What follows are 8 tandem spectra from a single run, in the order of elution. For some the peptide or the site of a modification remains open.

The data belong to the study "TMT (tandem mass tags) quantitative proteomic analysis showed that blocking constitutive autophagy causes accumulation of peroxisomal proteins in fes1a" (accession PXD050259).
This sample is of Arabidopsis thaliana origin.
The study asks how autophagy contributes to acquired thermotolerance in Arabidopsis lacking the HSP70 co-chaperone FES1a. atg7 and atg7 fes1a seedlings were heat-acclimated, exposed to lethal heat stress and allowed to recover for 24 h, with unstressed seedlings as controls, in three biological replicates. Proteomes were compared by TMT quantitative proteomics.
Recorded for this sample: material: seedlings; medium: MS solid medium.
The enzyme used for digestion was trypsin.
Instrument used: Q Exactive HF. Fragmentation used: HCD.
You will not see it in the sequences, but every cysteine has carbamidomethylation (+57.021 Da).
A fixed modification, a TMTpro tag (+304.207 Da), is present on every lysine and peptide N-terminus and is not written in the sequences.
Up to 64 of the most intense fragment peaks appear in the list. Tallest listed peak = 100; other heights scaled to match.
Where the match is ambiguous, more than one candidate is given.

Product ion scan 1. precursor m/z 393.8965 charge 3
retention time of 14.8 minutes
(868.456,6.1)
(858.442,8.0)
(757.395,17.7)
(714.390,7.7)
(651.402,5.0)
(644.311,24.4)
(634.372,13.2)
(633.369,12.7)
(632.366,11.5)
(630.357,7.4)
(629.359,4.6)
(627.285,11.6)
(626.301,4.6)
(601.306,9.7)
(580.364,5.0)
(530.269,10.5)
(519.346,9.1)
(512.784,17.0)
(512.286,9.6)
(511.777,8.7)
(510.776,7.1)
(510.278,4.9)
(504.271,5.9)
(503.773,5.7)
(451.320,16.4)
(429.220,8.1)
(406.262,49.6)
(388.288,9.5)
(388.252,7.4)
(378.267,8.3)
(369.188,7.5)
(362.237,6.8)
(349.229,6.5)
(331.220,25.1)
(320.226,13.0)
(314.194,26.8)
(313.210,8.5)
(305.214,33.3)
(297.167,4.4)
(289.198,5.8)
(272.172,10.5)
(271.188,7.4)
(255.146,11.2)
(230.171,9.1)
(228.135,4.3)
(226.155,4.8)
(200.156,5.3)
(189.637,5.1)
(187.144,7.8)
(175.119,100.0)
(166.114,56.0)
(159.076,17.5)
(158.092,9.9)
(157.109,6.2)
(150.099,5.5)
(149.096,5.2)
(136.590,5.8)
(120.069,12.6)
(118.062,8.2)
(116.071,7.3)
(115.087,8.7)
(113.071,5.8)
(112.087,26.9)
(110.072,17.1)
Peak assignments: {"175.119": "y1", "331.220": "y2", "166.114": "y2 2+", "406.262": "b1", "519.346": "b2", "157.109": "y1-H2O", "158.092": "y1-NH3", "313.210": "y2-H2O", "314.194": "y2-NH3", "429.220": "y3-NH3", "530.269": "y4-NH3", "644.311": "y5-NH3", "757.395": "y6-NH3", "378.267": "a1", "228.135": "internal LN", "112.087": "imm(R-NH3)", "305.214": "tag ion"}
Ranking:
1. TLNTDRR: 0.55

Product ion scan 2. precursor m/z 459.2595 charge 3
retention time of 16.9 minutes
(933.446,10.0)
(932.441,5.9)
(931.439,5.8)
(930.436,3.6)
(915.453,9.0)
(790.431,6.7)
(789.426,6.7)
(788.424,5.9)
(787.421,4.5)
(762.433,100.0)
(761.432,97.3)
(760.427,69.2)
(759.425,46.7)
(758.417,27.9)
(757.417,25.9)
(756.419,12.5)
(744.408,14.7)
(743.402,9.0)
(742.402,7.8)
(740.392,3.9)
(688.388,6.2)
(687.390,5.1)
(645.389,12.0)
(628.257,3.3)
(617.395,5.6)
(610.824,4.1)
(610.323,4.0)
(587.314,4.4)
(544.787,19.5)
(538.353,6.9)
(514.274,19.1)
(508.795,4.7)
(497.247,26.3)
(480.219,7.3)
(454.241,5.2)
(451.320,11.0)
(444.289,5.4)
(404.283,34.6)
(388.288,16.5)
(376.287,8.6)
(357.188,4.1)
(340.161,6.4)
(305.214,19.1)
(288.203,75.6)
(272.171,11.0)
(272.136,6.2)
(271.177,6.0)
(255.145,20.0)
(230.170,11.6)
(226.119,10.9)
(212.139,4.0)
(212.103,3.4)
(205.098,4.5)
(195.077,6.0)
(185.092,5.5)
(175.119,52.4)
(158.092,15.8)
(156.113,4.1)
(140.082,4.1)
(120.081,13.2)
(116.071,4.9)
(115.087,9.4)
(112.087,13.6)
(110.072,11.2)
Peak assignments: {"175.119": "y1", "288.203": "y2", "587.314": "y5", "915.453": "y9", "544.787": "b8 2+", "158.092": "y1-NH3", "271.177": "y2-NH3", "688.388": "precursor 2+", "112.087": "imm(R-NH3)", "305.214": "tag ion"}
Ranking:
1. RPGSSPSDIR: 0.75

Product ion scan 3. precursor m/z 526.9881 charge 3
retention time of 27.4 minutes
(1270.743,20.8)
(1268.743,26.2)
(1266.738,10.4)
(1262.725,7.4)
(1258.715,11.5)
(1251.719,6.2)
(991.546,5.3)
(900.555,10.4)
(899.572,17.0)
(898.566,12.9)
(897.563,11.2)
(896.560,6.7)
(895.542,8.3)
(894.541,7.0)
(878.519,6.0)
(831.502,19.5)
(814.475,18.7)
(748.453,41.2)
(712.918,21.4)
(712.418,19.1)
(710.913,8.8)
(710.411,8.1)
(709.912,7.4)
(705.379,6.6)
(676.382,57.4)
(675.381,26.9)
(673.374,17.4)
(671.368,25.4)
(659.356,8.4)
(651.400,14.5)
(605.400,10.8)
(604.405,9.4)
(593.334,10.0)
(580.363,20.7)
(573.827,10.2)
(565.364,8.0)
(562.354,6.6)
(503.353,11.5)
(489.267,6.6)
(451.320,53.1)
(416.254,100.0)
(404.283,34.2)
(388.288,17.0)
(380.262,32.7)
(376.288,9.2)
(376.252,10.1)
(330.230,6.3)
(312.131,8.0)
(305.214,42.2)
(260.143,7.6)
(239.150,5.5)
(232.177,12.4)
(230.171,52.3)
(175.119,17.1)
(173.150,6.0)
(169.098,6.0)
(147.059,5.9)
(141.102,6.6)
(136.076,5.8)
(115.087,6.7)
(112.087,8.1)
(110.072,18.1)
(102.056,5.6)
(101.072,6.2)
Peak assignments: {"451.320": "y1", "580.363": "y2", "651.400": "y3", "748.453": "y4", "404.283": "b1", "503.353": "b2", "330.230": "b3 2+", "831.502": "b5", "416.254": "b5 2+", "562.354": "y2-H2O", "814.475": "b5-NH3", "376.288": "a1", "102.056": "imm(E)", "112.087": "imm(R-NH3)", "305.214": "tag ion"}
Ranking:
1. VVRGDPAEK: 0.98

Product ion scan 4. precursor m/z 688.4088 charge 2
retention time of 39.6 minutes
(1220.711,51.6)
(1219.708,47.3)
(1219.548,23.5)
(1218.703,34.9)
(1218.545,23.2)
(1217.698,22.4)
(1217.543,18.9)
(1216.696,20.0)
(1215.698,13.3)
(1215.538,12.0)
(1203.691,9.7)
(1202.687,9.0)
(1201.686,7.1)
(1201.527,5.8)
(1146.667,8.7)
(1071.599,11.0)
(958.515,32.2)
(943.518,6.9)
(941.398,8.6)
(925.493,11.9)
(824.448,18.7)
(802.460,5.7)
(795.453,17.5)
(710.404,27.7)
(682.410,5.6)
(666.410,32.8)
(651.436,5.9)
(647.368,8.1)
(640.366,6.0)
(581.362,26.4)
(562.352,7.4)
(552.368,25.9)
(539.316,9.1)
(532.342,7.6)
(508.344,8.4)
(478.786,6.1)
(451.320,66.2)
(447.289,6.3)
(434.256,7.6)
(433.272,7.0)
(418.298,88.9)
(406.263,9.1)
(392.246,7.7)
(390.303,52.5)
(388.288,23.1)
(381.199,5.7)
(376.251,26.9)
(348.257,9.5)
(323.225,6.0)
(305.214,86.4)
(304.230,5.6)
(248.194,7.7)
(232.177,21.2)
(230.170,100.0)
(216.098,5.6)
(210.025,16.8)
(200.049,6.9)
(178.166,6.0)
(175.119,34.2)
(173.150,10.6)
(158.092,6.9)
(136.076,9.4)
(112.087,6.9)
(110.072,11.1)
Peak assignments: no assignments
Ranking: unassigned

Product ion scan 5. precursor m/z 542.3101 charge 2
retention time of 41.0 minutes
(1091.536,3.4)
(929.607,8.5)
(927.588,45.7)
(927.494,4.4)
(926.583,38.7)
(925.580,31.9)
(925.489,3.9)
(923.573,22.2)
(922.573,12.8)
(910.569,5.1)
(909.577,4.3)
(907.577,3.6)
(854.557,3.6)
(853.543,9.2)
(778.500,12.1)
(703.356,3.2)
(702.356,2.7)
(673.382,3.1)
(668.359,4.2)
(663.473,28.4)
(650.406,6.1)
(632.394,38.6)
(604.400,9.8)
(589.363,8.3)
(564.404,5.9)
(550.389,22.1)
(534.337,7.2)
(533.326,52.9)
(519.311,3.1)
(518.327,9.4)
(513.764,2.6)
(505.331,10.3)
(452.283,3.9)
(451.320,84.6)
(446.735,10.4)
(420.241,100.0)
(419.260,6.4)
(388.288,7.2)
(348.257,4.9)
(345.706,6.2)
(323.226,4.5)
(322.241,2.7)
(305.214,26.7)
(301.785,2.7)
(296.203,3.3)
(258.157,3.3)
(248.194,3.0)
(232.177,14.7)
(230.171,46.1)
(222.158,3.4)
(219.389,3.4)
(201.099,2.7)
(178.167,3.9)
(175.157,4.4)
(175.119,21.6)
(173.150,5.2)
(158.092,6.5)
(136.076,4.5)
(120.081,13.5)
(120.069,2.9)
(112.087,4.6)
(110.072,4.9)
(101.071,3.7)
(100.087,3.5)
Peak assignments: no assignments
Ranking: no reliable match

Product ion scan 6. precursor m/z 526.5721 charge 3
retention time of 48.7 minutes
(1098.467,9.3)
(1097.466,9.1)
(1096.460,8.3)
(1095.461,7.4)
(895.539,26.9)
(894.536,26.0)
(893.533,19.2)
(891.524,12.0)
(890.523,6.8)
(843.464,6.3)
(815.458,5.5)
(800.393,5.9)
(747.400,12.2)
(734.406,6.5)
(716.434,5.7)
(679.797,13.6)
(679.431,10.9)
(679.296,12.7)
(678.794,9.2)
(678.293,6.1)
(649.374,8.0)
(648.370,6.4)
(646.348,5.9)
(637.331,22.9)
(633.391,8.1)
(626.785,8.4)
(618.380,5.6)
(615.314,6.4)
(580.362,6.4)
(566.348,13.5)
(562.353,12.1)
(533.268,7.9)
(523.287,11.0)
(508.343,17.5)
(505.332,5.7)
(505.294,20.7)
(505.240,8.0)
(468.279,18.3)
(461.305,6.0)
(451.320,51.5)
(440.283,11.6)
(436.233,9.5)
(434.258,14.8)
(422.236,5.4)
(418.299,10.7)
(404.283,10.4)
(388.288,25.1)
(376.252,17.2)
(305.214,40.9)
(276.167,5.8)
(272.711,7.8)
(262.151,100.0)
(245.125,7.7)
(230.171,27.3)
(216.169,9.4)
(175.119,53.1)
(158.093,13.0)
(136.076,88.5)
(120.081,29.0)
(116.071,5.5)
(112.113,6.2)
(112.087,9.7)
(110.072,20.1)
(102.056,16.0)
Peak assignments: no assignments
Ranking: unknown

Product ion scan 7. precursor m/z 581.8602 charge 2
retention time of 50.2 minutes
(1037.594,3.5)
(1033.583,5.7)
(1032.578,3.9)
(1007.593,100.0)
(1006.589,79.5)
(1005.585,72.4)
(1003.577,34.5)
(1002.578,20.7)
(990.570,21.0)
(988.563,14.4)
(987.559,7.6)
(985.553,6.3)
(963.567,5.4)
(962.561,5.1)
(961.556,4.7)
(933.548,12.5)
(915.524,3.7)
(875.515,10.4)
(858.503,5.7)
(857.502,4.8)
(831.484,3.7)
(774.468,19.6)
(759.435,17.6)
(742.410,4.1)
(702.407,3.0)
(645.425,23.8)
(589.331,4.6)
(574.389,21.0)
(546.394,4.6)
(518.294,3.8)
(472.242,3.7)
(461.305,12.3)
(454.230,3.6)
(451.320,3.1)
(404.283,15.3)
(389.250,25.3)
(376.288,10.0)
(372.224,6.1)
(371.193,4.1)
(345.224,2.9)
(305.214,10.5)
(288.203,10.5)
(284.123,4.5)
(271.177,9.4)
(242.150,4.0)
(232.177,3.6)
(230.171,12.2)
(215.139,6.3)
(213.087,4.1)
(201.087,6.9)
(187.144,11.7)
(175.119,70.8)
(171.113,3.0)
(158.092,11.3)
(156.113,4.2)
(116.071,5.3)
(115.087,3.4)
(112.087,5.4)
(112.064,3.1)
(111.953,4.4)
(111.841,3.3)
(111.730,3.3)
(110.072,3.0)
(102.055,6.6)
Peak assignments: {"175.119": "y1", "288.203": "y2", "389.250": "y3", "518.294": "y4", "759.435": "y6", "404.283": "b1", "645.425": "b3", "774.468": "b4", "875.515": "b5", "158.092": "y1-NH3", "271.177": "y2-NH3", "372.224": "y3-NH3", "742.410": "y6-NH3", "857.502": "b5-H2O", "376.288": "a1", "371.193": "internal IQE", "472.242": "internal IQET", "102.055": "imm(E)", "112.087": "imm(R-NH3)", "305.214": "tag ion"}
Ranking:
1. VIQETLR: 0.70

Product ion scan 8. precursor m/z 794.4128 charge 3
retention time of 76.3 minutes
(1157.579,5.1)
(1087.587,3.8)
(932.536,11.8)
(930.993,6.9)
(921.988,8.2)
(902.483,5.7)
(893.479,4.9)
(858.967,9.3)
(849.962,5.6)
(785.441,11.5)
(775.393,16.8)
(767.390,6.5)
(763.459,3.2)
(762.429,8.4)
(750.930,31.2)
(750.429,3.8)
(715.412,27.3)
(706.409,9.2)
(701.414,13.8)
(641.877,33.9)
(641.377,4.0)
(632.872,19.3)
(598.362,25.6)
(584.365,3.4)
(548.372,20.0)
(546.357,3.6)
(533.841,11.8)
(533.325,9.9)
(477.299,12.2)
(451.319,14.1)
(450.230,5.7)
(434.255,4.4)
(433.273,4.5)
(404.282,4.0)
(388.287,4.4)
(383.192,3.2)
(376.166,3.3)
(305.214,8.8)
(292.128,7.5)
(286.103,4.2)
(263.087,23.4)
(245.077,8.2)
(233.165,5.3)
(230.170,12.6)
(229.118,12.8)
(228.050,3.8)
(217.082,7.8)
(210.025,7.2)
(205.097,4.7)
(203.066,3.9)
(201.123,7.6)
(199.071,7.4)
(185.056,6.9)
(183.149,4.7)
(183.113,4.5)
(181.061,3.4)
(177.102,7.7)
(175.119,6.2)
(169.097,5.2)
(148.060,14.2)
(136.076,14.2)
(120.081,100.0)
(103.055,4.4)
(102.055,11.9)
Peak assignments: no assignments
Ranking: unknown